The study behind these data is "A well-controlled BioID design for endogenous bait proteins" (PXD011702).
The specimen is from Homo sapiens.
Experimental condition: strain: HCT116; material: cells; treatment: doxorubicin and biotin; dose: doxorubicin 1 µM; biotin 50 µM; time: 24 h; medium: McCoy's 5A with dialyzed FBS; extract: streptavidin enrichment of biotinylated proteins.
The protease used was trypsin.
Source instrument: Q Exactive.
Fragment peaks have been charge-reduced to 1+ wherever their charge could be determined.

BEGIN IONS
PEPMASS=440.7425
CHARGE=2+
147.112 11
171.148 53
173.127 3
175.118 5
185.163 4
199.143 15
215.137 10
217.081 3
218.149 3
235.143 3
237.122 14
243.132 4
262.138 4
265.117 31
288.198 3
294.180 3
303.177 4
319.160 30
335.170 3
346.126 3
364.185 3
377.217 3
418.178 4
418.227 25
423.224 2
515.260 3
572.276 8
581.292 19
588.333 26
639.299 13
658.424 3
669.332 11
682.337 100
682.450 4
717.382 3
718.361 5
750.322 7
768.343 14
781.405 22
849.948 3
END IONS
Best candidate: VVTYVGDK [0.99]
Calculated mass: 879.4702 Da | Precursor mass error: +0.3 ppm | Matched intensity: 68% | Bonds covered: 7 of 7 | From protein: Chromodomain-helicase-DNA-binding protein 4 (CHD4, Q14839) | Location: 803-810 | Taxon: Homo sapiens | Measured neutral mass: 879.470 Da | Order not shown by the fragments: none
Matched peaks:
147.112	y1
171.148	a2
199.143	b2
237.122	int. TY-CO
262.138	y2
265.117	int. TY
319.160	y3
364.185	int. VTY
418.227	y4
581.292	y5
682.337	y6
781.405	y7